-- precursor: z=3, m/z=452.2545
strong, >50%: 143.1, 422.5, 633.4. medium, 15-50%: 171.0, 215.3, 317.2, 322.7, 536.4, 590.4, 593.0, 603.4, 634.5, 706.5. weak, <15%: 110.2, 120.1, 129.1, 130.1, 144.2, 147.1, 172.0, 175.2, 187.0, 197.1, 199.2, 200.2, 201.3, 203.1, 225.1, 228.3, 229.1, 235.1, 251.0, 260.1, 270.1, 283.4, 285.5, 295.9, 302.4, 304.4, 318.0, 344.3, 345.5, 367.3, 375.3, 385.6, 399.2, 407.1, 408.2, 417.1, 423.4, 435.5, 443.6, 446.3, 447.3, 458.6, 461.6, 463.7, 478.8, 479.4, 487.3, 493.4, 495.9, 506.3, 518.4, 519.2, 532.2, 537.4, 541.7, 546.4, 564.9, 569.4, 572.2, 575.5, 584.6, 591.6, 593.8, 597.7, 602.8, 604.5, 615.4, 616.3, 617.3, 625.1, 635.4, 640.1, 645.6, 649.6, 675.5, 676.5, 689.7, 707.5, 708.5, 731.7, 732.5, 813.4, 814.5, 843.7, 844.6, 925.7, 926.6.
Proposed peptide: GLIDLHGGGFQLK
Estimated confidence: almost certain, 99%
Modified residues: none | Calculated mass: 1353.7405 Da | Precursor error: +0.9 ppm | Intensity explained: 33% | Bond coverage: 5 of 12 | Stretches of unproven order: G1-L2, H6-L12
Assigned peaks: 110.2: Imm-H; 120.1: Imm-F; 129.1: y1-H2O; 130.1: y1-NH3; 143.1: a2; 147.1: y1; 171.0: b2; 399.2: b4; 422.5: y8^2+; 478.8: y9^2+; 536.4: y10^2+; 593.0: y11^2+; 706.5: y7 or b7

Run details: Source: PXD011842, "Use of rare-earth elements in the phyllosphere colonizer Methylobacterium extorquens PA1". This sample is of Methylorubrum extorquens PA1 origin. Conditions of this sample: strain: PA1; material: bacterial cells. Digestion was done with trypsin. The measurements used Orbitrap Fusion as the mass spectrometer and HCD for fragmentation. Fragments were measured at unit resolution, so match them within 0.5 m/z.